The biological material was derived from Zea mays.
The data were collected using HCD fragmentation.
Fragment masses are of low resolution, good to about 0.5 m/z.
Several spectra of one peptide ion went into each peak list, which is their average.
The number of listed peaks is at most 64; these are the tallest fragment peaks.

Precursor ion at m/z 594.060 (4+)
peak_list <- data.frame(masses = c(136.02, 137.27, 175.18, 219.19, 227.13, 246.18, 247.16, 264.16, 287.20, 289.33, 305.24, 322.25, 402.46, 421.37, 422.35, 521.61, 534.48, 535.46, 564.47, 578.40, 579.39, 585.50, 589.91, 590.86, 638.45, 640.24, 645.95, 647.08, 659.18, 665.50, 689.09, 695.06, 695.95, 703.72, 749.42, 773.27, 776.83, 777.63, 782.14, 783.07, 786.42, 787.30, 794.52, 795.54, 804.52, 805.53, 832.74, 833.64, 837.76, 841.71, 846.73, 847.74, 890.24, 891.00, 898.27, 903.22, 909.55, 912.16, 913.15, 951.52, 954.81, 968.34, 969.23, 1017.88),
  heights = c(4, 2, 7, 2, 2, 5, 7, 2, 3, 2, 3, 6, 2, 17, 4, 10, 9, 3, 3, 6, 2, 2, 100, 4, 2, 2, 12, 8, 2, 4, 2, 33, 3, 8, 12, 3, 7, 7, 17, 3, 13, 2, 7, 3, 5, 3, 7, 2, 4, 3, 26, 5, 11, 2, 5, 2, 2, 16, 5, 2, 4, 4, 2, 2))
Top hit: QYFRPEFLNRLDEMIVFR
Certainty: firm, 99%
Bonds covered: 11 of 17 | Order not shown by the fragments: F3-R4, E6-L11
Fragment matches:
  695.06 y16+++
  846.73 b13-NH3++
  421.37 y3
  749.42 y17+++
  645.95 y15+++ or b15-H2O+++
  890.24 y14++
  534.48 y4
  175.18 y1
  794.52 y6
  578.40 b4-NH3
  322.25 y2
  804.52 b6-NH3
  665.50 y5
  535.46 y4 13C
  305.24 y2-NH3
  795.54 y6 13C
  841.71 y13++
  805.53 b6-NH3 13C
  909.55 y7
  951.52 b7-NH3
  264.16 a2
  579.39 b4-NH3 13C